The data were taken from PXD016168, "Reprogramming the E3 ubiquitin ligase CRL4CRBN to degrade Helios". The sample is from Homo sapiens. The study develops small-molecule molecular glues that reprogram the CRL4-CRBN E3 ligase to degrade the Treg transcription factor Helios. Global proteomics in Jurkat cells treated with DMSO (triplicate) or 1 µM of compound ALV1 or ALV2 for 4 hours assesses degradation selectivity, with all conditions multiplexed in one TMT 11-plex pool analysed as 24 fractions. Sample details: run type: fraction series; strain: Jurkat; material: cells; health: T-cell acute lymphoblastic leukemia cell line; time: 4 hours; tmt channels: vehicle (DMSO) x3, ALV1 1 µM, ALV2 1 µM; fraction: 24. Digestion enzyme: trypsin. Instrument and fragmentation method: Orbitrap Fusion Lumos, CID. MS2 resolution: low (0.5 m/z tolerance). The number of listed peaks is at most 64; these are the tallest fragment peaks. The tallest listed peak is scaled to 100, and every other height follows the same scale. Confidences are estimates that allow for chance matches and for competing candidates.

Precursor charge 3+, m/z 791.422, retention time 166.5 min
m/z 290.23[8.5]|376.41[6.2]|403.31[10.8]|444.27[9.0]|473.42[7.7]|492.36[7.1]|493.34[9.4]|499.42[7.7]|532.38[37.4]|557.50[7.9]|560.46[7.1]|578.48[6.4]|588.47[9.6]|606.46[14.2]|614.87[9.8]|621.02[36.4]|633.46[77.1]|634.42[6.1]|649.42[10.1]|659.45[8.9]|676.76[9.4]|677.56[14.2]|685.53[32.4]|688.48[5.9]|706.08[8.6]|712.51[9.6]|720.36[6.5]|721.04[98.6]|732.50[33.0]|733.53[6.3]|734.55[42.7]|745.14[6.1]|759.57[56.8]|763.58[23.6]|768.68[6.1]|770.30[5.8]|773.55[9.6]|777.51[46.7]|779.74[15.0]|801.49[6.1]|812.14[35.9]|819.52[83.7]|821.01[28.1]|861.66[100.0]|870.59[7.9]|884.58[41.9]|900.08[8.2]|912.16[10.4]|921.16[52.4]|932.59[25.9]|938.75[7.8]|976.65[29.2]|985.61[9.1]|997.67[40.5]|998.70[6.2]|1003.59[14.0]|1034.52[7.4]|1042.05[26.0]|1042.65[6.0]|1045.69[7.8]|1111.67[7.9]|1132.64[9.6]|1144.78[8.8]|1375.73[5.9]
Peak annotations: 290.23 is y_2, 403.31 is y_3, 532.38 is y_4, 633.46 is y_5, 732.50 is y_6, 819.52 is y_7, 932.59 is y_8, 1003.59 is y_9, 1132.64 is y_10, 1375.73 is y_12, 688.48 is y_12(2+), 745.14 is y_13(2+), 884.58 is b_7, 997.67 is b_8, 499.42 is b_8(2+), 1111.67 is b_9, 621.02 is b_10(2+), 685.53 is b_11(2+), 721.04 is b_12(2+), 777.51 is b_13(2+), 821.01 is b_14(2+), 870.59 is b_15(2+), 921.16 is b_16(2+), 1042.05 is b_18(2+), 801.49 is y_7-H2O, 812.14 is b_14-H2O(2+), 861.66 is b_15-H2O(2+), 912.16 is b_16-H2O(2+), 976.65 is b_17-H2O(2+), 985.61 is b_17(2+) or y_9-H2O, 634.42 is y_5 isotope, 733.53 is y_6 isotope, 998.70 is b_8 isotope
Best match: (+229.16)-ALAQDGVINEEALSVTELDR
P(correct): 0.99
Mods: a TMT 6/10/11-plex tag on the N-terminus
Chemical formula: C98[13C]4H171N26[15N]O37
Explained intensity: 72%
Cleavages seen: 12 of 19
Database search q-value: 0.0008
Protein match: Programmed cell death 6-interacting protein (PDCD6IP, Q8WUM4)
Stretches of unproven order: A1-V7, D19-R20